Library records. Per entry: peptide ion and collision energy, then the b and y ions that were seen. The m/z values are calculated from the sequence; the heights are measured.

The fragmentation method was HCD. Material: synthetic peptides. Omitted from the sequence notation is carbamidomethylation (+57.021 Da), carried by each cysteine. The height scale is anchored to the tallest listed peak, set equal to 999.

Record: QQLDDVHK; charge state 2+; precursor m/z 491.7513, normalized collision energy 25
<pre>
m=147.11 i=440 "y1"
m=257.12 i=140 "b2"
m=284.17 i=240 "y2"
m=363.69 i=170 "y6^2+"
m=383.24 i=390 "y3"
m=418.70 i=190 "b7^2+"
m=498.27 i=170 "y4"
m=613.29 i=749 "y5"
m=726.38 i=999 "y6"
m=836.39 i=170 "b7"
</pre>

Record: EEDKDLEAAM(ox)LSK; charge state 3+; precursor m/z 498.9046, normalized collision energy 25
<pre>
m=147.11 i=60 "y1"
m=234.14 i=120 "y2"
m=247.64 i=20 "y4^2+"
m=259.09 i=20 "b2"
m=283.15 i=110 "y5^2+"
m=318.67 i=240 "y6^2+"
m=347.23 i=120 "y3"
m=383.19 i=10 "y7^2+"
m=430.19 i=20 "b7^2+"
m=494.26 i=300 "y4"
m=561.30 i=30 "y10^2+"
m=565.30 i=559 "y5"
m=617.24 i=30 "b5"
m=618.81 i=180 "y11^2+"
m=636.34 i=999 "y6"
m=730.33 i=30 "b6"
m=765.38 i=210 "y7"
m=859.37 i=30 "b7"
m=930.41 i=10 "b8"
m=993.49 i=10 "y9"
</pre>

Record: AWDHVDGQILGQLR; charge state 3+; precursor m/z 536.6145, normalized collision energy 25
<pre>
m=175.12 i=20 "y1"
m=258.12 i=20 "b2"
m=288.20 i=10 "y2"
m=293.69 i=170 "y5^2+"
m=350.23 i=30 "y6^2+"
m=416.26 i=60 "y3"
m=455.20 i=170 "b8^2+"
m=473.28 i=999 "y4"
m=511.74 i=90 "b9^2+"
m=568.28 i=10 "b10^2+"
m=586.37 i=739 "y5"
m=609.28 i=30 "b5"
m=675.86 i=30 "y12^2+"
m=699.45 i=160 "y6"
m=724.30 i=40 "b6"
m=781.33 i=30 "b7"
m=909.38 i=689 "b8"
m=1022.47 i=390 "b9"
</pre>

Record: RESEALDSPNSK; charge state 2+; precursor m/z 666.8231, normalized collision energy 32
<pre>
m=147.11 i=130 "y1"
m=234.14 i=240 "y2"
m=286.15 i=40 "b2"
m=401.19 i=50 "b7^2+"
m=445.24 i=240 "y4"
m=502.23 i=100 "b4"
m=532.27 i=519 "y5"
m=573.26 i=70 "b5"
m=593.77 i=40 "b11^2+"
m=686.35 i=140 "b6"
m=801.37 i=999 "b7"
m=831.42 i=50 "y8"
m=888.41 i=509 "b8"
m=985.46 i=40 "b9"
m=1099.50 i=200 "b10"
m=1186.53 i=120 "b11"
</pre>

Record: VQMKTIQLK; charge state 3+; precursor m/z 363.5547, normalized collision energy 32
<pre>
m=147.11 i=999 "y1"
m=228.13 i=324 "b2"
m=244.14 i=39 "b4^2+"
m=260.20 i=726 "y2"
m=359.17 i=26 "b3"
m=365.74 i=156 "y6^2+"
m=388.26 i=363 "y3"
m=431.26 i=65 "y7^2+"
m=487.27 i=714 "b4"
m=501.34 i=389 "y4"
m=588.32 i=39 "b5"
m=602.39 i=934 "y5"
m=730.48 i=402 "y6"
m=861.52 i=39 "y7"
</pre>

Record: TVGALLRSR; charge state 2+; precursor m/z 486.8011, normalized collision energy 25
<pre>
m=175.12 i=536 "y1"
m=201.12 i=999 "b2"
m=258.14 i=195 "b3"
m=262.15 i=171 "y2"
m=329.18 i=280 "b4"
m=386.74 i=524 "y7^2+"
m=418.25 i=122 "y3"
m=436.28 i=256 "y8^2+"
m=442.27 i=122 "b5"
m=531.34 i=268 "y4"
m=644.42 i=158 "y5"
m=711.45 i=171 "b7"
m=772.48 i=889 "y7"
m=798.48 i=353 "b8"
</pre>

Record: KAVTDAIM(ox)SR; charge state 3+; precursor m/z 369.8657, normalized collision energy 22
<pre>
m=175.12 i=30 "y1"
m=205.10 i=40 "y3^2+"
m=261.64 i=140 "y4^2+"
m=262.15 i=190 "y2"
m=293.66 i=20 "b6^2+"
m=297.16 i=30 "y5^2+"
m=299.21 i=50 "b3"
m=400.26 i=30 "b4"
m=409.19 i=999 "y3"
m=515.28 i=330 "b5"
m=522.27 i=200 "y4"
m=586.32 i=729 "b6"
m=593.31 i=50 "y5"
m=699.40 i=80 "b7"
</pre>

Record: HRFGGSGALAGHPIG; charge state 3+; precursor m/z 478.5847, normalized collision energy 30
<pre>
m=147.59 i=20 "b2^2+"
m=189.12 i=90 "y2"
m=278.14 i=70 "b5^2+"
m=286.18 i=999 "y3"
m=294.17 i=70 "b2"
m=321.66 i=110 "b6^2+"
m=332.69 i=100 "y7^2+"
m=350.17 i=539 "b7^2+"
m=385.69 i=889 "b8^2+"
m=423.24 i=80 "y4"
m=442.23 i=360 "b9^2+"
m=477.75 i=220 "b10^2+"
m=480.26 i=230 "y5"
m=506.26 i=410 "b11^2+"
m=551.29 i=629 "y6"
m=555.28 i=70 "b5"
m=574.79 i=360 "b12^2+"
m=642.31 i=60 "b6"
m=648.84 i=40 "y14^2+"
m=664.38 i=250 "y7"
m=699.33 i=330 "b7"
m=735.41 i=30 "y8"
m=770.37 i=649 "b8"
m=792.44 i=50 "y9"
m=883.45 i=90 "b9"
m=954.49 i=90 "b10"
m=1011.51 i=410 "b11"
</pre>

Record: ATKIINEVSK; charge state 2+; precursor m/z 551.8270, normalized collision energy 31
<pre>
m=147.11 i=120 "y1"
m=173.09 i=180 "b2"
m=234.14 i=330 "y2"
m=301.19 i=180 "b3"
m=333.21 i=110 "y3"
m=385.72 i=20 "b7^2+"
m=414.27 i=380 "b4"
m=462.26 i=40 "y4"
m=465.78 i=959 "y8^2+"
m=478.77 i=20 "b9^2+"
m=516.31 i=320 "y9^2+"
m=527.36 i=70 "b5"
m=576.30 i=250 "y5"
m=689.38 i=879 "y6"
m=770.44 i=70 "b7"
m=802.47 i=999 "y7"
m=869.51 i=60 "b8"
m=930.56 i=280 "y8"
m=956.54 i=40 "b9"
</pre>

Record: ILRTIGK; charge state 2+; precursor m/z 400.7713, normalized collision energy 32
<pre>
m=147.11 i=260 "y1"
m=204.13 i=440 "y2"
m=383.28 i=140 "b3"
m=484.32 i=230 "b4"
m=574.37 i=529 "y5"
m=597.41 i=210 "b5"
m=654.43 i=450 "b6"
m=687.45 i=999 "y6"
</pre>

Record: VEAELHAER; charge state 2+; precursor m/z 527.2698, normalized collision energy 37
<pre>
m=175.12 i=390 "y1"
m=229.12 i=639 "b2"
m=256.63 i=310 "y4^2+"
m=300.16 i=180 "b3"
m=304.16 i=100 "y2"
m=313.17 i=190 "y5^2+"
m=375.20 i=420 "y3"
m=377.70 i=70 "y6^2+"
m=413.21 i=210 "y7^2+"
m=429.20 i=70 "b4"
m=477.74 i=80 "y8^2+"
m=512.26 i=749 "y4"
m=625.34 i=549 "y5"
m=754.38 i=320 "y6"
m=825.42 i=999 "y7"
m=954.46 i=310 "y8"
</pre>

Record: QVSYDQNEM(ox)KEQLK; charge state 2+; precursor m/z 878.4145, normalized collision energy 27
<pre>
m=147.11 i=230 "y1"
m=228.13 i=538 "b2"
m=260.20 i=384 "y2"
m=315.17 i=230 "b3"
m=388.26 i=230 "y3"
m=517.30 i=230 "y4"
m=582.29 i=307 "y9^2+"
m=593.26 i=154 "b5"
m=639.80 i=77 "y10^2+"
m=645.39 i=154 "y5"
m=721.34 i=230 "y11^2+"
m=764.85 i=999 "y12^2+"
m=792.43 i=230 "y6"
m=805.36 i=154 "b13^2+"
m=814.39 i=307 "y13^2+"
m=921.47 i=230 "y7"
m=1035.51 i=154 "y8"
m=1163.57 i=307 "y9"
m=1278.60 i=307 "y10"
m=1441.66 i=230 "y11"
m=1528.69 i=615 "y12"
</pre>

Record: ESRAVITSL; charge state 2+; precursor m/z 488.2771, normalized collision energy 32
<pre>
m=132.10 i=619 "y1"
m=217.08 i=10 "b2"
m=219.13 i=999 "y2"
m=272.15 i=30 "b5^2+"
m=320.18 i=110 "y3"
m=328.69 i=10 "b6^2+"
m=373.18 i=80 "b3"
m=379.21 i=50 "b7^2+"
m=422.73 i=20 "b8^2+"
m=444.22 i=80 "b4"
m=543.29 i=709 "b5"
m=656.37 i=929 "b6"
m=757.42 i=599 "b7"
m=759.47 i=20 "y7"
m=844.45 i=370 "b8"
</pre>

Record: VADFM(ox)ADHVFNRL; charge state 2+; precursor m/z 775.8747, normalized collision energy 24
<pre>
m=171.11 i=70 "b2"
m=286.14 i=190 "b3"
m=288.20 i=120 "y2"
m=402.25 i=220 "y3"
m=433.21 i=60 "b4"
m=549.31 i=689 "y4"
m=559.77 i=160 "y9^2+"
m=580.24 i=150 "b5"
m=632.28 i=60 "b11^2+"
m=633.31 i=999 "y10^2+"
m=648.38 i=260 "y5"
m=651.28 i=120 "b6"
m=690.82 i=789 "y11^2+"
m=710.33 i=519 "b12^2+"
m=726.34 i=470 "y12^2+"
m=766.31 i=130 "b7"
m=785.44 i=529 "y6"
m=900.47 i=290 "y7"
m=903.37 i=180 "b8"
m=971.51 i=400 "y8"
m=1002.43 i=310 "b9"
m=1118.54 i=140 "y9"
m=1149.50 i=110 "b10"
m=1380.64 i=110 "y11"
</pre>